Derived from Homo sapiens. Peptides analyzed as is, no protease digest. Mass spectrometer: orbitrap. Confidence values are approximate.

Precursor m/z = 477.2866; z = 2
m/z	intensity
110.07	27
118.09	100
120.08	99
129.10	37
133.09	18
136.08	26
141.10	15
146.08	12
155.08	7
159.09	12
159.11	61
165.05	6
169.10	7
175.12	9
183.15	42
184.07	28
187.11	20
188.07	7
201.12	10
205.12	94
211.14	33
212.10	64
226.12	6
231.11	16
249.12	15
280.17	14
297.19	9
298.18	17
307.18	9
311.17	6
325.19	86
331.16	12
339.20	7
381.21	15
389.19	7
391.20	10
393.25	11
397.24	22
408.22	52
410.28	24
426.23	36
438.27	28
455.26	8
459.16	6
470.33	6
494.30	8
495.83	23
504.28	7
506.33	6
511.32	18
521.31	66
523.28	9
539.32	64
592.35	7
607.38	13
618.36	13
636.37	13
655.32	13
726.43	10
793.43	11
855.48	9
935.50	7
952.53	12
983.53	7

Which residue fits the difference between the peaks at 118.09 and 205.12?
The two peaks differ by 87.03; this matches serine (S), residue mass 87.03.

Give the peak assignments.
y1 +V 118.09, y2 +S 205.12, b2 +LP 211.14, b3 +N 325.19, b4 +L 438.27, b5 +T 539.32, b6 +P 636.37, y2-18 187.11, y4-18 397.24, b3-18 307.18, b5-18 521.31, b6-18 618.36, a2 183.15, a3 297.19, a4 410.28, a5 511.32, internal-LS 201.12, internal-PN 212.10, internal-PLS-18 280.17, internal-PLS 298.18, internal-PNLT 426.23

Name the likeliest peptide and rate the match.
LPNLTPLSV [very strong, 99%]

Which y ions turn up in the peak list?
y1 and y2.

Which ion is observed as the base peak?
m/z 118.09 corresponds to y1, i.e. the last residue (V), charge 1+.

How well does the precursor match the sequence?
The calculated value is m/z 477.2869, and the resulting error is -0.7 ppm.

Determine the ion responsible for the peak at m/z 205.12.
Ion y2 is the peak at m/z 205.12: the last 2 residues (SV), charge 1+.